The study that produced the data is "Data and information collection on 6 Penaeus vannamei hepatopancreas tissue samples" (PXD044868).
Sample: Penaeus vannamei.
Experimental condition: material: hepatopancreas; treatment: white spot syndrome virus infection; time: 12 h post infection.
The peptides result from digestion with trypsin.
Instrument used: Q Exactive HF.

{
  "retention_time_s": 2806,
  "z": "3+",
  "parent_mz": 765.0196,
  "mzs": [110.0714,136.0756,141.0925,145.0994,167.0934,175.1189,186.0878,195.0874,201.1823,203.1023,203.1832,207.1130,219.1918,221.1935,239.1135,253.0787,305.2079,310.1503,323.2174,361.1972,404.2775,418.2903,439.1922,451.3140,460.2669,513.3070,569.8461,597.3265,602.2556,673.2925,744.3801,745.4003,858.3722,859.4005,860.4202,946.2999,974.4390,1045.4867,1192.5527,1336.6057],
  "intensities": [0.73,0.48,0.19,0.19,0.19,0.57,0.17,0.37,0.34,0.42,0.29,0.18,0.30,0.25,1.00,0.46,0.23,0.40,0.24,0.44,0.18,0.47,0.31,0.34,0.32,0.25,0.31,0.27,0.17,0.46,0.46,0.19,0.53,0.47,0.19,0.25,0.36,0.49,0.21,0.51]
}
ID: THAEYAANVGSFADDFHVWR
Confidence: secure
Modifications: none | Formula: C104H141N29O31 | Theoretical neutral mass: 2292.0348 Da | Precursor error: +0.9 ppm | Bonds covered: 14 of 19 | Order not fixed by the main ion series: T1-H2, A7-N8, G10-S11, D14-F16
Fragment matches: b(2) 239.11 | immonium H 110.07 | y(1) 175.12 | b(8) 858.37 | y(11) 1336.61 | y(8) 1045.49 | immonium Y 136.08 | b(6) 673.29 | y(2) 361.20 | b(3) 310.15 | y(7) 974.44 | y(3) 460.27 | b(4) 439.19 | y(4) 597.33 | y(9) 1192.55 | internal AN 186.09 | b(5) 602.26